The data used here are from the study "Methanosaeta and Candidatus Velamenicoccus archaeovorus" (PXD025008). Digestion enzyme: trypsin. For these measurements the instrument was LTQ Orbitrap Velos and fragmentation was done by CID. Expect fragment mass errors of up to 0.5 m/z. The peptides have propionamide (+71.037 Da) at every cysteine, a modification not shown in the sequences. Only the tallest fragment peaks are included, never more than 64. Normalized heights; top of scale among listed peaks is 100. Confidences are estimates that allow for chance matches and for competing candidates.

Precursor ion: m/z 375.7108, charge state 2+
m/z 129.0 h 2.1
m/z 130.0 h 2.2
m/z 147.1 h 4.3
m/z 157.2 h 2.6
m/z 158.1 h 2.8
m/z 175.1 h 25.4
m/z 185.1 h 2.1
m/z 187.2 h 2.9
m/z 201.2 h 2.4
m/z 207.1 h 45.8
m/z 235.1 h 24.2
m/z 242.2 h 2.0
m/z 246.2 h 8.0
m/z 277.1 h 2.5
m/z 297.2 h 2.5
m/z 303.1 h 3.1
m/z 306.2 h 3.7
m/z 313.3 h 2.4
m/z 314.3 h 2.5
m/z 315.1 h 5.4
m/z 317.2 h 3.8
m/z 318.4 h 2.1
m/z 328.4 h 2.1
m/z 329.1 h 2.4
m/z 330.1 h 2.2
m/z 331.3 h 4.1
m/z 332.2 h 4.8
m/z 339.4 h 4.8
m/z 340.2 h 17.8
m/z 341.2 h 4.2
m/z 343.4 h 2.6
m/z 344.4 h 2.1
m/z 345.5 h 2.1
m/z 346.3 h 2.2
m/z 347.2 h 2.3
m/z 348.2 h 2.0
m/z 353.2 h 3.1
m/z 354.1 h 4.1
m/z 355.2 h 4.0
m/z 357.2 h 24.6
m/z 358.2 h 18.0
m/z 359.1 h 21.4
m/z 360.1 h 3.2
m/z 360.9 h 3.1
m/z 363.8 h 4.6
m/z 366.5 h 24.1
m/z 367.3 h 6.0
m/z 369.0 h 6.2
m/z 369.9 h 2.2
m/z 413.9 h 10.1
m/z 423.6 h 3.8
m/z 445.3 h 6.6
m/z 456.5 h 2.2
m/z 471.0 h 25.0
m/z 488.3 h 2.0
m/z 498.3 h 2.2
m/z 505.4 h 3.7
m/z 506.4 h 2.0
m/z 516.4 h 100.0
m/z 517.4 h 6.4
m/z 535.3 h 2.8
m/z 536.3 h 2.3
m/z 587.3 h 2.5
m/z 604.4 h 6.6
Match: SFAQAVK
Confidence: 0.98
Modified residues: none | Elemental formula: C34H55N9O10 | Mass error: -0.2 ppm | Neutral mass: 749.407 Da
Ions assigned:
m/z 129.0 h 2.1 annotation ?
m/z 130.0 h 2.2 annotation y1-17
m/z 147.1 h 4.3 annotation y1
m/z 157.2 h 2.6 annotation ?
m/z 158.1 h 2.8 annotation ?
m/z 175.1 h 25.4 annotation ?
m/z 185.1 h 2.1 annotation ?
m/z 187.2 h 2.9 annotation ?
m/z 201.2 h 2.4 annotation ?
m/z 207.1 h 45.8 annotation a2
m/z 235.1 h 24.2 annotation b2
m/z 242.2 h 2.0 annotation ?
m/z 246.2 h 8.0 annotation y2
m/z 277.1 h 2.5 annotation ?
m/z 297.2 h 2.5 annotation ?
m/z 303.1 h 3.1 annotation ?
m/z 306.2 h 3.7 annotation b3
m/z 313.3 h 2.4 annotation ?
m/z 314.3 h 2.5 annotation ?
m/z 315.1 h 5.4 annotation ?
m/z 317.2 h 3.8 annotation y3
m/z 318.4 h 2.1 annotation ?
m/z 328.4 h 2.1 annotation ?
m/z 329.1 h 2.4 annotation ?
m/z 330.1 h 2.2 annotation ?
m/z 331.3 h 4.1 annotation ?
m/z 332.2 h 4.8 annotation ?
m/z 339.4 h 4.8 annotation ?
m/z 340.2 h 17.8 annotation ?
m/z 341.2 h 4.2 annotation ?
m/z 343.4 h 2.6 annotation ?
m/z 344.4 h 2.1 annotation ?
m/z 345.5 h 2.1 annotation ?
m/z 346.3 h 2.2 annotation ?
m/z 347.2 h 2.3 annotation ?
m/z 348.2 h 2.0 annotation ?
m/z 353.2 h 3.1 annotation ?
m/z 354.1 h 4.1 annotation ?
m/z 355.2 h 4.0 annotation ?
m/z 357.2 h 24.6 annotation ?
m/z 358.2 h 18.0 annotation ?
m/z 359.1 h 21.4 annotation ?
m/z 360.1 h 3.2 annotation ?
m/z 360.9 h 3.1 annotation ?
m/z 363.8 h 4.6 annotation ?
m/z 366.5 h 24.1 annotation parent-18(2+)
m/z 367.3 h 6.0 annotation ?
m/z 369.0 h 6.2 annotation ?
m/z 369.9 h 2.2 annotation ?
m/z 413.9 h 10.1 annotation ?
m/z 423.6 h 3.8 annotation ?
m/z 445.3 h 6.6 annotation y4
m/z 456.5 h 2.2 annotation ?
m/z 471.0 h 25.0 annotation ?
m/z 488.3 h 2.0 annotation ?
m/z 498.3 h 2.2 annotation ?
m/z 505.4 h 3.7 annotation ?
m/z 506.4 h 2.0 annotation ?
m/z 516.4 h 100.0 annotation y5
m/z 517.4 h 6.4 annotation y5 iso1
m/z 535.3 h 2.8 annotation ?
m/z 536.3 h 2.3 annotation ?
m/z 587.3 h 2.5 annotation ?
m/z 604.4 h 6.6 annotation b6